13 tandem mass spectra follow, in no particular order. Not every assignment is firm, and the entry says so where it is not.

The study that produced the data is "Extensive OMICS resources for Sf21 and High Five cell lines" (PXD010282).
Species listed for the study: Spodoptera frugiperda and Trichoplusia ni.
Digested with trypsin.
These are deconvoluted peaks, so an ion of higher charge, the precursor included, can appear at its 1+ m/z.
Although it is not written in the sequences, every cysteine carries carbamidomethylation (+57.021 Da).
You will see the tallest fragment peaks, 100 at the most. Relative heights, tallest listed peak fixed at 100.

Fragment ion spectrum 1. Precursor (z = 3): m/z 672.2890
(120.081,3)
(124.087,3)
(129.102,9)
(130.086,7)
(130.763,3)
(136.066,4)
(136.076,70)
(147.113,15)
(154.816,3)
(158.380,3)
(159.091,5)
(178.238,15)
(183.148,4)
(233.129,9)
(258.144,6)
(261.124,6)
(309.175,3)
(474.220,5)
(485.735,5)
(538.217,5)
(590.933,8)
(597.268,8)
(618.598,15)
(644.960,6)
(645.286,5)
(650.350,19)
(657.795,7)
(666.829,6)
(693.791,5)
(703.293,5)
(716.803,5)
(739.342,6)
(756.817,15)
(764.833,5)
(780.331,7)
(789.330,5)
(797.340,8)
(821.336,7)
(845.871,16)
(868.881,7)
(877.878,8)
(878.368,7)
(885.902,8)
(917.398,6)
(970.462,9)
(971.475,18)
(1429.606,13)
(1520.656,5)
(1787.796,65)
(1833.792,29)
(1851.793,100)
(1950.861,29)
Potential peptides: no peptide assigned
Neutral mass: 2013.845 Da

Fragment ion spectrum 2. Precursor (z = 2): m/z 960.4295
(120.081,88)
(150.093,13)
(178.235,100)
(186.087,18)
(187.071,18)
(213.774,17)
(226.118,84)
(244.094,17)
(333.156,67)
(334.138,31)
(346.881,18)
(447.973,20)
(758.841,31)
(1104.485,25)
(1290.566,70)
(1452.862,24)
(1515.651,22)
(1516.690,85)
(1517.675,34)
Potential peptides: unassigned
Neutral mass: 1918.844 Da

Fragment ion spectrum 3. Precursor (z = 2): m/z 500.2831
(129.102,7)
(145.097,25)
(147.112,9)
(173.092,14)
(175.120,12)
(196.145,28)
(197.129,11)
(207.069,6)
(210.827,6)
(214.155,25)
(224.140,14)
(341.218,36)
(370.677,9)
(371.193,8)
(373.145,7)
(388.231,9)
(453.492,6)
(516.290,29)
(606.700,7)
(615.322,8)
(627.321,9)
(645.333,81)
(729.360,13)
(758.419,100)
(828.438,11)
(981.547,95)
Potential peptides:
1. QLIEQNVR (good)
Explained intensity: 49%
Neutral mass: 998.552 Da
Labelled peaks:
| m/z | ion |
|---|---|
| 175.120 | y_1 |
| 214.155 | a_2 |
| 224.140 | b_2-H2O |
| 371.193 | int. IEQ |
| 388.231 | y_3 |
| 516.290 | y_4 |
| 627.321 | y_5-H2O |
| 645.333 | y_5 |
| 758.419 | y_6 |

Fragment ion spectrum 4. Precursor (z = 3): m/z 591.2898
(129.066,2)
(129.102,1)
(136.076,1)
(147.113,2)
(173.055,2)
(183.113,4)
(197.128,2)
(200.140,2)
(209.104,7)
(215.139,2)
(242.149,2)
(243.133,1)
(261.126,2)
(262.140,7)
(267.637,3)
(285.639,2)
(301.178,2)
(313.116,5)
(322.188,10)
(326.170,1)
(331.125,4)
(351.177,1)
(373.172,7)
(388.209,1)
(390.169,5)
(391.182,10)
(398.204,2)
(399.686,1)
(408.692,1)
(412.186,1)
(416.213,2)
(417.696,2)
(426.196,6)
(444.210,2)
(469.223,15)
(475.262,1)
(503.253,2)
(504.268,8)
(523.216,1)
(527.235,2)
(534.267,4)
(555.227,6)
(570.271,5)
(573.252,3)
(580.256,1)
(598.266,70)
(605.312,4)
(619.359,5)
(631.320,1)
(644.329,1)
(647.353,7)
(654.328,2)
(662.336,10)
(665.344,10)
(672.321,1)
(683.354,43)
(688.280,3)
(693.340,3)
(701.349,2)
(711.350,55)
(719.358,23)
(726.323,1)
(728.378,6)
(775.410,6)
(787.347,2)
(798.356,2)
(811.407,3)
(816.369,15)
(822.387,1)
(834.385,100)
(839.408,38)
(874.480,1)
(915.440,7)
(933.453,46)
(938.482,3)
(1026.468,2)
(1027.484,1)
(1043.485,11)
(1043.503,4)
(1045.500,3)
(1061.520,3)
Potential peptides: unknown
Neutral mass: 1770.848 Da

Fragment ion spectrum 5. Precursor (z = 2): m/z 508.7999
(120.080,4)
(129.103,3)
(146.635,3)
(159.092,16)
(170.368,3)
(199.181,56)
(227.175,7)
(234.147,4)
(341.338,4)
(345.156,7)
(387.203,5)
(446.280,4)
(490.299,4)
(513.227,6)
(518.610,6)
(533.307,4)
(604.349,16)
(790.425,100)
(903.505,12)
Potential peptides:
1. IIWASWIK (fair)
2. LIWASWIK (speculative)
I/L variants: identical fragment masses.
Neutral mass: 1015.585 Da
Labelled peaks under the best match:
| m/z | ion |
|---|---|
| 129.103 | y_1-H2O |
| 159.092 | immonium W |
| 199.181 | a_2 |
| 227.175 | b_2 |
| 345.156 | int. WAS |
| 387.203 | y_6-NH3 2+ |
| 446.280 | y_3 |
| 533.307 | y_4 |
| 604.349 | y_5 |
| 790.425 | y_6 |
| 903.505 | y_7 |

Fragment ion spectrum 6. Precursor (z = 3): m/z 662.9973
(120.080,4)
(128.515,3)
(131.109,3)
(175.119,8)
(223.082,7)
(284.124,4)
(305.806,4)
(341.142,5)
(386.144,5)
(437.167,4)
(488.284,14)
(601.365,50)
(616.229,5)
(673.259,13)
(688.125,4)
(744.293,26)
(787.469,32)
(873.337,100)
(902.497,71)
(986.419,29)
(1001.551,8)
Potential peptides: not identified
Neutral mass: 1985.970 Da

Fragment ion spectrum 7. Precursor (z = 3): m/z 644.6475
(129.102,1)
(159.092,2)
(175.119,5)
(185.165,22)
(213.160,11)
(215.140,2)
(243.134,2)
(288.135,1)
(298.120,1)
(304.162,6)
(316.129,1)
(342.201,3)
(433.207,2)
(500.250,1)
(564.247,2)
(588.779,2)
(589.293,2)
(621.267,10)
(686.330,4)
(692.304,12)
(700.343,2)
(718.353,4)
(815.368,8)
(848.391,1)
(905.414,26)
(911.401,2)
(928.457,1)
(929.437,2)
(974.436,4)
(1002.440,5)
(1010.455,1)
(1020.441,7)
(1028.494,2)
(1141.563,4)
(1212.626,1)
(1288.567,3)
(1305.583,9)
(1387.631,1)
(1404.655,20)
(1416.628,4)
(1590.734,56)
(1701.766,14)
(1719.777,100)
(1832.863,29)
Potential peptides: no peptide assigned
Neutral mass: 1930.921 Da

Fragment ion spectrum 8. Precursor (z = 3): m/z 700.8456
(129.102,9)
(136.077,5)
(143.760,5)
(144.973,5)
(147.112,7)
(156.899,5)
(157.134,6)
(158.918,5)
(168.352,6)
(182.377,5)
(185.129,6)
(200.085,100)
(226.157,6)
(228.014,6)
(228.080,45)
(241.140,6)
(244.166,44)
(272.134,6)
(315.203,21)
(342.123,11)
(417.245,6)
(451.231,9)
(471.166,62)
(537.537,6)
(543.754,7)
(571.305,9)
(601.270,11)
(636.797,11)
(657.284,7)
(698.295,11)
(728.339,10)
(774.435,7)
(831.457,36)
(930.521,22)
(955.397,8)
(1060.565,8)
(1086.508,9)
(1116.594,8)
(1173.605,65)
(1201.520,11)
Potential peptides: no reliable match
Neutral mass: 2099.515 Da

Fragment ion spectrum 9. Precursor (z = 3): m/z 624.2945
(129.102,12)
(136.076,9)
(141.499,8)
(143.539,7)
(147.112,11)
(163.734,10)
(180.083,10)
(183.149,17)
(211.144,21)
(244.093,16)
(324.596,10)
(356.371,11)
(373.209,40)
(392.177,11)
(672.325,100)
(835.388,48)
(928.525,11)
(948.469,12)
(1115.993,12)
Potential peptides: unknown
Neutral mass: 1869.862 Da

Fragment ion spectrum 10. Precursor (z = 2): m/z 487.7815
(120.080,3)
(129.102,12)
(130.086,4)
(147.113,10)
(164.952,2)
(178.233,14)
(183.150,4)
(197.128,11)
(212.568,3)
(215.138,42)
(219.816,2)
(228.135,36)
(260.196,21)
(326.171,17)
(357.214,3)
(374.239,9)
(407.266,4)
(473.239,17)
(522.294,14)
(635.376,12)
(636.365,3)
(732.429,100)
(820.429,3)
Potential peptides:
1. EIPLDFIK (firm)
Explained intensity: 74%
Protein match: Uncharacterized protein LOC113495034 (LOC113495034, A0A7E5VMI8)
Neutral mass: 973.548 Da
Labelled peaks:
| m/z | ion |
|---|---|
| 120.080 | immonium F |
| 129.102 | y_1-H2O |
| 130.086 | y_1-NH3 |
| 147.113 | y_1 |
| 215.138 | a_2 |
| 260.196 | y_2 |
| 326.171 | int. PLD |
| 407.266 | y_3 |
| 473.239 | int. PLDF |
| 522.294 | y_4 |
| 635.376 | y_5 |
| 732.429 | y_6 |

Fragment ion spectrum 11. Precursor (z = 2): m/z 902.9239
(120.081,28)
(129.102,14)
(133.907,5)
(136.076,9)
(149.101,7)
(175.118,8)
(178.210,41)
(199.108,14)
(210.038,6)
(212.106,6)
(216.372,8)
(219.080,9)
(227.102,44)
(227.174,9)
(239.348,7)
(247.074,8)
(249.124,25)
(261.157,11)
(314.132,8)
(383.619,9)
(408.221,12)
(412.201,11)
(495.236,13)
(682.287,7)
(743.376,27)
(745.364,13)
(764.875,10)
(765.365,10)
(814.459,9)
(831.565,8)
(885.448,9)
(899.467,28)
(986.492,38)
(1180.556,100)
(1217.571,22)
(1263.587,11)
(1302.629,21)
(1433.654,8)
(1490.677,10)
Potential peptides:
1. FEPESTQSGVSTFFNK (good)
Explained intensity: 33%
Protein match: 1-phosphatidylinositol 3-phosphate 5-kinase (LOC113498225, A0A7E5W020)
Neutral mass: 1803.833 Da
Labelled peaks:
| m/z | ion |
|---|---|
| 120.081 | immonium F |
| 129.102 | y_1-H2O |
| 249.124 | a_2 |
| 261.157 | y_2 |
| 408.221 | y_3 |
| 743.376 | y_6 |
| 764.875 | y_14 2+ |
| 899.467 | y_8 |
| 986.492 | y_9 |
| 1302.629 | y_12 |

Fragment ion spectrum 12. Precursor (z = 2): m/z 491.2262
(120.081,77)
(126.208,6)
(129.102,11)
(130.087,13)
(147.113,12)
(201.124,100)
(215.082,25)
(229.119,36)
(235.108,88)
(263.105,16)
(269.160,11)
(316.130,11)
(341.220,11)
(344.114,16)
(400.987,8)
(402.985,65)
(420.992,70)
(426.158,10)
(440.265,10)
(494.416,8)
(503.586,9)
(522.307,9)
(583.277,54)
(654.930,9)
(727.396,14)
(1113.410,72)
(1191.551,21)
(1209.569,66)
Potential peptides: not identified
Neutral mass: 980.438 Da

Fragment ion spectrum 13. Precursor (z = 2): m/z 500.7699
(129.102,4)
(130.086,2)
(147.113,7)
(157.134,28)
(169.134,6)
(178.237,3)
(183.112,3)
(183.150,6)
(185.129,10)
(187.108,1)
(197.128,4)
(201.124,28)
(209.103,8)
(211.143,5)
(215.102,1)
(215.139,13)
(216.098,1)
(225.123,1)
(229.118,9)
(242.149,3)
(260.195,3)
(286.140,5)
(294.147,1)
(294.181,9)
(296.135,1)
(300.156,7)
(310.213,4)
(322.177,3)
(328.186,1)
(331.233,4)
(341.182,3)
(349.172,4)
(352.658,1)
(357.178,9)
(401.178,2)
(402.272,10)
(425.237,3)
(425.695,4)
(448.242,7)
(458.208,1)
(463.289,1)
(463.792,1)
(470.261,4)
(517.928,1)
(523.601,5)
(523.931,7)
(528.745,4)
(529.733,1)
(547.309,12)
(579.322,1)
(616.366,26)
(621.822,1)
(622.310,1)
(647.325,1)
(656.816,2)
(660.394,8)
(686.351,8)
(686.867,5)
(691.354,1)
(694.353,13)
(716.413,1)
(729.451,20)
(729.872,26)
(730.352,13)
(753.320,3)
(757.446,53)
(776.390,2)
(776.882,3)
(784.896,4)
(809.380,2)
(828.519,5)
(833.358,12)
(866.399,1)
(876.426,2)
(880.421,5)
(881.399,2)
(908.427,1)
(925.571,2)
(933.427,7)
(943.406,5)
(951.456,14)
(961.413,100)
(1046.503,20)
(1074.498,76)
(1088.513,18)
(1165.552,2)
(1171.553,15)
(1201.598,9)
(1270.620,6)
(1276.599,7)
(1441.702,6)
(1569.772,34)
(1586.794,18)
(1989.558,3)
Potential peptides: unassigned
Neutral mass: 999.525 Da